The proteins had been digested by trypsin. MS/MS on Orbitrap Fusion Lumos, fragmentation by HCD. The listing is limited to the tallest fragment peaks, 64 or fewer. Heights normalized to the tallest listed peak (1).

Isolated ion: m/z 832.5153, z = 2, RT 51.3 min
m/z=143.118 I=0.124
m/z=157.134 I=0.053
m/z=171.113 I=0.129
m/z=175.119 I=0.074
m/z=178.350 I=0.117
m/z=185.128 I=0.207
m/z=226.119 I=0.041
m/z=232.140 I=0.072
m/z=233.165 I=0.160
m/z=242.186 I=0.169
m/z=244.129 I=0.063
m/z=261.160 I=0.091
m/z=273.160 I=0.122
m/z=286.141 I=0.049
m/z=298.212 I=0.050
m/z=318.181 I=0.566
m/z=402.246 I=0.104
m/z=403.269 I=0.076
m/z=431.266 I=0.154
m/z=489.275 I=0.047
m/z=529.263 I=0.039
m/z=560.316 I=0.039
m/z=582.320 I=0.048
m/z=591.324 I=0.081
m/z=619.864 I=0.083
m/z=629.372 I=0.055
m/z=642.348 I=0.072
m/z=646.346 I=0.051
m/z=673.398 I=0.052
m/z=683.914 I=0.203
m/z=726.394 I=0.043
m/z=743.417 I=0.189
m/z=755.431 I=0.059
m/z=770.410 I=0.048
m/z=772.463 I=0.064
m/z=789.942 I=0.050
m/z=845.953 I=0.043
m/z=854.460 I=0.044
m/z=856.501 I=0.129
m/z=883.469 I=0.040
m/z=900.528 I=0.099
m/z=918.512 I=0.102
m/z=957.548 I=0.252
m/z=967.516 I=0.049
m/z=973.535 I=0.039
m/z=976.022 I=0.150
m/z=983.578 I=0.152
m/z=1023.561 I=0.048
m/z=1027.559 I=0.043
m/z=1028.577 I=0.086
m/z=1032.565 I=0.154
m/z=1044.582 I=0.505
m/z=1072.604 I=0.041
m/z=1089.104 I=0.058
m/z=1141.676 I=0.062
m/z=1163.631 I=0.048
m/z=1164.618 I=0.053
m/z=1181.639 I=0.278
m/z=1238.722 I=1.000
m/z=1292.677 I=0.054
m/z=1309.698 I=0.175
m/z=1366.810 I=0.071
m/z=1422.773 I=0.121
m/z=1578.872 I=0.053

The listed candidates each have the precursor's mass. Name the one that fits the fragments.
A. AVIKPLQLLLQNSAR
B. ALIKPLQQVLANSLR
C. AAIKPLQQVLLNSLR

Option: B; peptide: ALIKPLQQVLANSLR.

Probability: 0.99
Ion assignments:
a2: 157.134
y1: 175.119
b2: 185.128
b3: 298.212
y4: 489.275
y5: 560.316
y11(2+): 619.864
y6: 673.398
y12(2+): 683.914
y7-NH3: 755.431
y7: 772.463
y8: 900.528
y9: 1028.577
y10: 1141.676
y11: 1238.722
y12: 1366.810
Likely co-fragmented peptide: GLFIIDKEGVIQHSTINNLGIGR/3 at m/z 832.13, with b2 171.113, y2 232.140, b3 318.181, y4 402.246, b4 431.266, y6 629.372, y7 743.417, y8 856.501, y9 957.548, b9 973.535, y10 1044.582, b10 1072.604, y11 1181.639, y12 1309.698, y13 1422.773, y15 1578.872